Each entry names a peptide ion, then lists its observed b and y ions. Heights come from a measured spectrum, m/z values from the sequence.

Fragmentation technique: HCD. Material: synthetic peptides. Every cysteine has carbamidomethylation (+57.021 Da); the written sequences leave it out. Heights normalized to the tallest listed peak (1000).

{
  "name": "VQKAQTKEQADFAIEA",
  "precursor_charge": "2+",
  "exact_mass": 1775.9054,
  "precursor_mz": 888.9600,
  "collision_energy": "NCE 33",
  "mz_values": [219.098,228.134,332.182,356.229,403.219,427.266,457.259,521.288,550.287,555.325,556.807,614.320,656.373,687.854,723.373,779.915,844.436,913.510,1041.569,1112.606,1121.547,1222.595,1227.633,1350.654,1374.701,1421.691,1445.738,1549.786,1558.822],
  "intensity_values": [162,1000,161,113,19,355,50,49,20,262,148,393,186,263,565,128,38,104,135,106,40,37,151,25,84,35,194,42,37],
  "ann": ["y2","b2","y3","b3","y4","b4","b8^2","b9^2","y5","b5","b10^2","b11^2","b6","b12^2","b13^2","b14^2","b15^2","b8","b9","b10","y10","y11","b11","y12","b12","y13","b13","y14","b14"]
}

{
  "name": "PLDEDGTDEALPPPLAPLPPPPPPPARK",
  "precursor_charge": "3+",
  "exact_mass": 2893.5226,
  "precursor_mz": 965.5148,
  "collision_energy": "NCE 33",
  "mz_values": [147.113,211.144,326.171,381.735,430.261,455.214,478.787,527.314,568.357,570.241,665.409,762.462,843.337,859.515,870.022,956.568,1043.416,1053.620,1156.500,1253.553,1263.757],
  "intensity_values": [132,177,176,259,527,104,530,817,69,150,169,297,120,554,144,401,224,1000,418,112,334],
  "ann": ["y1","b2","b3","y7^2","y8^2","b4","y9^2","y10^2","y5","b5","y6","y7","b8","y8","y17^2","y9","b10","y10","b11","b12","y12"]
}

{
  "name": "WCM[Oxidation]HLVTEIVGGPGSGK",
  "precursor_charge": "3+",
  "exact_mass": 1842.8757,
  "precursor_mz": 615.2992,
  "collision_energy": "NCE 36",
  "mz_values": [147.113,204.134,291.166,316.109,348.188,372.651,445.241,502.262,537.231,559.283,631.212,658.352,744.296,771.436,843.364,944.412,1073.454],
  "intensity_values": [117,102,139,35,52,55,463,260,28,1000,159,594,152,137,123,47,150],
  "ann": ["y1","y2","y3","b4^2","y4","b5^2","y5","y6","b8^2","y7","b4","y8","b5","y9","b6","b7","b8"]
}

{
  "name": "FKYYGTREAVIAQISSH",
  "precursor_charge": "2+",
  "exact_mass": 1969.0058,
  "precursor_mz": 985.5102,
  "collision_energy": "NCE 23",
  "mz_values": [156.077,243.109,330.141,443.225,571.283,642.321,764.401,820.943,847.928,864.459,907.975,911.976,1215.616,1328.700,1640.880],
  "intensity_values": [900,626,1000,373,320,734,356,369,350,470,679,293,320,420,357],
  "ann": ["y1","y2","y3","y4","y5","y6","b13^2","b14^2","y15^2","b15^2","b16^2","y16^2","b10","b11","b14"]
}

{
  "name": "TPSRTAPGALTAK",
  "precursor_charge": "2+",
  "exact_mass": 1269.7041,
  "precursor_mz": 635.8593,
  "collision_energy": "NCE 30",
  "mz_values": [147.113,218.150,319.198,420.222,476.764,527.288,657.393,839.437,952.521,1053.569,1124.606],
  "intensity_values": [988,798,1000,439,463,382,369,862,735,594,656],
  "ann": ["y1","y2","y3","b9^2","b10^2","b11^2","y7","b9","b10","b11","b12"]
}

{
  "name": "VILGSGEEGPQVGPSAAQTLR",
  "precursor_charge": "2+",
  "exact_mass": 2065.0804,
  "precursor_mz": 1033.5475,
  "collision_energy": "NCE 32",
  "mz_values": [175.119,213.160,288.203,326.244,383.265,389.251,470.297,500.283,517.309,527.319,588.346,612.838,641.349,656.361,659.383,746.416,785.404,842.418,842.425,843.468,900.490,927.471,999.558,1067.537,1127.617,1166.605,1224.670,1281.691,1410.734,1539.776,1596.798,1683.830,1740.851,1853.935],
  "intensity_values": [84,209,42,22,22,78,13,8,76,10,112,38,15,29,46,21,36,27,27,240,1000,15,186,21,30,16,231,312,127,29,56,21,44,14],
  "ann": ["y1","b2","y2","b3","b4","y3","b5","y10^2","y4","b6","y5","y12^2","y13^2","b7","y6","y7","b8","y17^2","b9","y8","y9","y19^2","y10","b11","y11","b12","y12","y13","y14","y15","y16","y17","y18","y19"]
}

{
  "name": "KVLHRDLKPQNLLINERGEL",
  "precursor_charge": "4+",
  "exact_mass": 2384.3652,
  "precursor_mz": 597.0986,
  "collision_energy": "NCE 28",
  "mz_values": [132.102,228.171,375.224,415.722,443.930,474.267,481.625,519.319,557.014,603.310,608.370,665.391,682.380,690.076,717.353,720.075,721.933,752.097,753.097,778.475,830.437,835.017,943.521,1056.605],
  "intensity_values": [143,16,23,109,55,68,596,383,75,132,99,173,29,24,941,218,463,171,342,478,1000,59,318,33],
  "ann": ["y1","b2","b6^2","y7^2","b11^3","y4","b12^3","b13^3","b14^3","y5","b10^2","b11^2","y17^3","b17^3","y6","y18^3","b12^2","b19^3","y19^3","b13^2","y7","b14^2","y8","y9"]
}

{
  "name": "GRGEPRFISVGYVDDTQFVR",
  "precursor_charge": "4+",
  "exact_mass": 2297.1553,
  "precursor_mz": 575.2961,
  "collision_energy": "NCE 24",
  "mz_values": [175.119,274.187,305.172,325.685,383.198,421.256,440.712,500.770,549.314,550.304,578.815,583.957,650.362,660.346,709.881,765.389,767.394,824.908,875.431,880.416,939.461],
  "intensity_values": [166,65,19,36,32,204,32,28,224,185,392,61,141,1000,250,103,126,189,47,220,43],
  "ann": ["y1","y2","b8^3","y5^2","y6^2","y3","y7^2","b9^2","y4","b10^2","b11^2","b16^3","y5","b12^2","b13^2","y6","b14^2","b15^2","b16^2","y7","b17^2"]
}